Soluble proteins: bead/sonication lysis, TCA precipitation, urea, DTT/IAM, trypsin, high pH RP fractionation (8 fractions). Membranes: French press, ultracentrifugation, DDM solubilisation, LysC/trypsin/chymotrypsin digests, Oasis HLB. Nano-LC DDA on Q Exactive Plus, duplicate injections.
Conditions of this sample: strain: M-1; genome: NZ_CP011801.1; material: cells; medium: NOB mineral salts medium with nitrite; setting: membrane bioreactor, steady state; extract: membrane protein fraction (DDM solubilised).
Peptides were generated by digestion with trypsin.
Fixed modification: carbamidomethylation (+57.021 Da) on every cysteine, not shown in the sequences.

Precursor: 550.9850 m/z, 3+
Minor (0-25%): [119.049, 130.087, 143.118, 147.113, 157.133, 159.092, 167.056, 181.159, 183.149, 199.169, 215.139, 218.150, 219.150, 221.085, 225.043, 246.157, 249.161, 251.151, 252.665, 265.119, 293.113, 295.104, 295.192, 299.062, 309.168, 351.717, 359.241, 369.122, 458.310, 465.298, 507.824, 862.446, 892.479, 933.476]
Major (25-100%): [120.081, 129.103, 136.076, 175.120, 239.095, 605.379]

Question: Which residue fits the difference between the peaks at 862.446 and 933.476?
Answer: That is a gap of 71.030, so it matches alanine (A) (residue mass 71.037).

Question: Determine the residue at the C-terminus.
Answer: Arginine, symbol R.

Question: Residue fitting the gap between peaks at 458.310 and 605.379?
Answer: Between the peaks lies a gap of 147.069, matching phenylalanine (F), for which the residue mass is 147.068.

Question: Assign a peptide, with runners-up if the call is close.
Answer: YLNRLSDALFVLAR
Confidence: 99%

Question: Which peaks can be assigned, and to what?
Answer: {"y1": 175.120, "y2": 246.157, "y3": 359.241, "y4": 458.310, "y5": 605.379, "b7": 862.446, "b8": 933.476, "a2": 249.161, "F immonium": 120.081, "Y immonium": 136.076}

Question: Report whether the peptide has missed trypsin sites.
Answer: Total missed: 1 (after R4).